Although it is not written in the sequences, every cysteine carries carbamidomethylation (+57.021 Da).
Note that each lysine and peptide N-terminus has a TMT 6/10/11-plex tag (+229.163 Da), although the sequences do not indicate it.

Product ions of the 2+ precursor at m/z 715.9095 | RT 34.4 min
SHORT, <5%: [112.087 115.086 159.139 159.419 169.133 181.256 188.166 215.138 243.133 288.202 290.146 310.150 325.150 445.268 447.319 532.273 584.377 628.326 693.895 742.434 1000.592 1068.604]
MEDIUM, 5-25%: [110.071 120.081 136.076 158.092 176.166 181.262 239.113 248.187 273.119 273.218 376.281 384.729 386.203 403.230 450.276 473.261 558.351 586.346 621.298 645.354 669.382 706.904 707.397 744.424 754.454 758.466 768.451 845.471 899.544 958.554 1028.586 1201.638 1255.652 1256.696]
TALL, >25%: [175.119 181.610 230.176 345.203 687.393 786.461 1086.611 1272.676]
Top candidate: DQLTVIELDR
Probability correct: 99%
Next best: none
Modifications: only the fixed ones
Chemical formula: C59[13C]4H108N15[15N]O21
Calculated monoisotopic mass: 1429.7979 Da
Mass error: +4.5 ppm
Share of listed intensity explained: 55%
Cleavages seen: 9 of 9
Protein match: Ribosomal RNA small subunit methyltransferase A (rsmA, Q8XA14)
Location: 60-69
Taxon: Escherichia coli
Specificity: one end was not made by the enzyme
Labelled peaks: y1 +R 175.119; y2 +D 290.146; y3 +L 403.230; y4 +E 532.273; y5 +I 645.354; y6 +V 744.424; y7 +T 845.471; y8 +L 958.554; y9 +Q 1086.611; b1 +D 345.203; b2 +Q 473.261; b3 +L 586.346; b4 +T 687.393; b5 +V 786.461; b6 +I 899.544; b7 +E 1028.586; b9 +LD 1256.696; y1-NH3 158.092; y2-NH3 273.119; y3-NH3 386.203; y5-NH3 628.326; y9-H2O 1068.604; b4-H2O 669.382; b5-H2O 768.451; a2 445.268; a3 558.351; a5 758.466; a7 1000.592; precursor-H2O^2 706.904; precursor-NH3^2 707.397; LT internal 215.138; IE internal 243.133; imm(R-NH3) 112.087

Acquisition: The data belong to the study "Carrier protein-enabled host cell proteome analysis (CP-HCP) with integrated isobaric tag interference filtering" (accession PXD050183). The sample material stems from Escherichia coli. Experimental condition: strain: DH5-alpha; material: cell lysate digest; medium: LB broth. Proteolysis: trypsin. Instrument: Orbitrap Fusion; fragmentation: HCD.